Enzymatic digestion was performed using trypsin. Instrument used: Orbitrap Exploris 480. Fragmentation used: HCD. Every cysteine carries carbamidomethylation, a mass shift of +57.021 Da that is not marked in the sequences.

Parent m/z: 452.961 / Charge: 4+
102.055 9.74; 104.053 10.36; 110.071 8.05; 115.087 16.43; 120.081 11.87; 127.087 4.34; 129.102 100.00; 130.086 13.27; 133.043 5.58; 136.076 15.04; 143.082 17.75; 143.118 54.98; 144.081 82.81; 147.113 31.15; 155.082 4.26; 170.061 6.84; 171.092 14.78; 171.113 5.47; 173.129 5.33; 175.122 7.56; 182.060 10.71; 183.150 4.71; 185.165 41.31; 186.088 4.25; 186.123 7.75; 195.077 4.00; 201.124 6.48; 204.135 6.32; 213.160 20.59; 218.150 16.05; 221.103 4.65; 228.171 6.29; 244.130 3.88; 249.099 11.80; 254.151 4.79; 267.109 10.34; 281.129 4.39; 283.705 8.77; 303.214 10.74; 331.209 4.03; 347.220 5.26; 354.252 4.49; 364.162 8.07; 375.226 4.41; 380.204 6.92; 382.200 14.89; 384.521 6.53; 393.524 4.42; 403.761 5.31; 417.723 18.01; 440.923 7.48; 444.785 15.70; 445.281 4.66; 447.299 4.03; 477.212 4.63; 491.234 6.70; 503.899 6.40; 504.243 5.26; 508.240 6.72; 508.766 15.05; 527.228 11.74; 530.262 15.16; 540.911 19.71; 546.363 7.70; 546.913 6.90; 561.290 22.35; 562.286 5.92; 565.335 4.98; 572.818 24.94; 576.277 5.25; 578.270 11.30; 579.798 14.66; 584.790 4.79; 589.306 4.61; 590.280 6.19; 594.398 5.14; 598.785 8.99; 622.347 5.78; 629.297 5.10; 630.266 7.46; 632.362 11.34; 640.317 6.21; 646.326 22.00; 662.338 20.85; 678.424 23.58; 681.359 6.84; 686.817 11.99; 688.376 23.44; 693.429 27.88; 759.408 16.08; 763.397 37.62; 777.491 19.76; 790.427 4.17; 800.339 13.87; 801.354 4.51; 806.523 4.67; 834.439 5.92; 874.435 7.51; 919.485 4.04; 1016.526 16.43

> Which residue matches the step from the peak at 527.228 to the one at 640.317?
Observed difference: 113.089. Matching residue: leucine or isoleucine (L/I). Residue mass: 113.084.

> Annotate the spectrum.
147.113 y1 +K
204.135 y2 +G
364.162 y3 +C
527.228 y4 +Y
640.317 y5 +I
800.339 y6 +C
508.240 y8(2+) +SK
630.266 y10(2+) +DE
686.817 y11(2+) +I
503.899 y12(3+) +H
546.913 y13(3+) +E
171.113 b2 +GI
129.102 y1-H2O
130.086 y1-NH3
186.123 y2-H2O
143.118 a2
102.055 imm. E
110.071 imm. H
133.043 imm. C(cam)
136.076 imm. Y

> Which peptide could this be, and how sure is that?
GIEHIDESKCIYCGK (confidence 0.99)
Probably co-isolated: LVKPGVTTGELDK, 3+, precursor 452.93. Ions: b2 213.160, y3 375.226, y5 561.290, b6 594.398, y6 662.338, y10 1016.526